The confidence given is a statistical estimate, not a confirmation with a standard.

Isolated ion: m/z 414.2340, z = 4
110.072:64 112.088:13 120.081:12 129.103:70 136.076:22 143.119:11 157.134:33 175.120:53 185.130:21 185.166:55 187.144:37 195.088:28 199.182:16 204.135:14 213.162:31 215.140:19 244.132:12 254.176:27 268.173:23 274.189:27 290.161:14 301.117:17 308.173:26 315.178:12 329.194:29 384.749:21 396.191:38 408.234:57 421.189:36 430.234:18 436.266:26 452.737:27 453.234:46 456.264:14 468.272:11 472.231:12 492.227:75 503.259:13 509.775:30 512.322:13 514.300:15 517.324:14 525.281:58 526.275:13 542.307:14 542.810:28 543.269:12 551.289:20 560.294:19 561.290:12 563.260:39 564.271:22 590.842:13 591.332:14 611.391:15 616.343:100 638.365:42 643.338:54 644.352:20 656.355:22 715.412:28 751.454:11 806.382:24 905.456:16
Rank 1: HGLKVTLVDKAAMDR
Posterior probability: 99%
Monoisotopic mass: 1652.9032 Da
Precursor mass error: +2.2 ppm
Explained intensity: 32%
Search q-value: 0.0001
Measured neutral mass: 1652.907 Da
Stretches of unproven order: H1-G2, D9-K10, M13-D14
Fragment annotation:
* 110.072 = Imm-H
* 112.088 = Imm-R-NH3
* 175.120 = y1
* 195.088 = b2
* 268.173 = b5 2+
* 290.161 = b3-H2O
* 308.173 = b3
* 421.189 = y3
* 436.266 = b4
* 453.234 = y8 2+
* 492.227 = y4
* 509.775 = y9 2+
* 517.324 = b5-H2O
* 551.289 = y10-H2O 2+
* 560.294 = y10 2+
* 563.260 = y5
* 806.382 = y7
* 905.456 = y8
Probably co-isolated: GRPVDLIISHHPEGK, charge 4, m/z 414.48; its peaks: y2 204.135, y4 430.234, b5 525.281, b6 638.365, b7 751.454

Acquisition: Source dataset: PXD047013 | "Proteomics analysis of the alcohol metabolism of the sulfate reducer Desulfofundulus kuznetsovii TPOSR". The sample comes from Desulfofundulus sp. TPOSR. Proteins were subjected to digestion with trypsin. The instrument was Orbitrap Exploris 480, and the fragmentation method was HCD.